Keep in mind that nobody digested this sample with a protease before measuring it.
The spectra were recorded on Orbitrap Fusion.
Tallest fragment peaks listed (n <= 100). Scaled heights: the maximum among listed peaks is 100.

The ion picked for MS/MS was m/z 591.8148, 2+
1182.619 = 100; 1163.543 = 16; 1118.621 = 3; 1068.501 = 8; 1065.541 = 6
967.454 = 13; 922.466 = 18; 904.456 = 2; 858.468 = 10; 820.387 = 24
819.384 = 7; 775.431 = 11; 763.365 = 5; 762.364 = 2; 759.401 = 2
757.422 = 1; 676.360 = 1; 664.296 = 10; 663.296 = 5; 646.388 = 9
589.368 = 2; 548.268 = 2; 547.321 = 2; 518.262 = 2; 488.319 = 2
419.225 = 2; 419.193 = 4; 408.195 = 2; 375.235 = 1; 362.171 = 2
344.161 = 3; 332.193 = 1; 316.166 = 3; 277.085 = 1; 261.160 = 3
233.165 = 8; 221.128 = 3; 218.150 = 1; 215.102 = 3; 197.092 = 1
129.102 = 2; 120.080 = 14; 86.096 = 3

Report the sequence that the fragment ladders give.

The neutral mass calculated from the precursor m/z 591.8148 and charge 2+ is 1181.615 Da.

y fragments, read from the C-terminus, starting with one water and one proton (19.018):
y? 375.235: +356.217 = an unassigned stretch
y? 488.319: +113.084 = L/I
y? 589.368: +101.049 = T
y? 646.388: +57.020 = G
y? 775.431: +129.043 = E
y? 922.466: +147.035 = M(+15.99)
Final y -> MH+: 260.16 = a gap, perhaps F + L/I

b series from the N-terminal end, starting value H+ (1.007):
b2 261.160: +260.153 = a gap, perhaps F + L/I
b3 408.195: +147.035 = M(+15.99)
b? 1065.541: +657.346 = an unassigned stretch
Last b ion to MH+ minus water: 99.07 = V

From b 1065.541, y 375.235 and the neutral mass: 257.15 = a gap, perhaps E + K, or R + T

These steps get as far as [260.153 Da]M[+15.9949]EGTL[257.15 Da]V, leaving the gaps open. Any L could be I.

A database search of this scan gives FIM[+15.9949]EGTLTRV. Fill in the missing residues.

The gap of 260.153 is FI, calculated 260.152.
The gap of 257.15 is TR, calculated 257.149.
The whole peptide comes to 1181.611 Da, against 1181.615 measured.

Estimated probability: 99%
Assigned peaks:
86.096 imm(L/I)
120.080 imm(F)
233.165 a2
261.160 b2
375.235 y3
408.195 b3
488.319 y4
589.368 y5
646.388 y6
757.422 y7-H2O
775.431 y7
858.468 y8-CH4SO
904.456 y8-H2O
922.466 y8
1065.541 b9
1182.619 p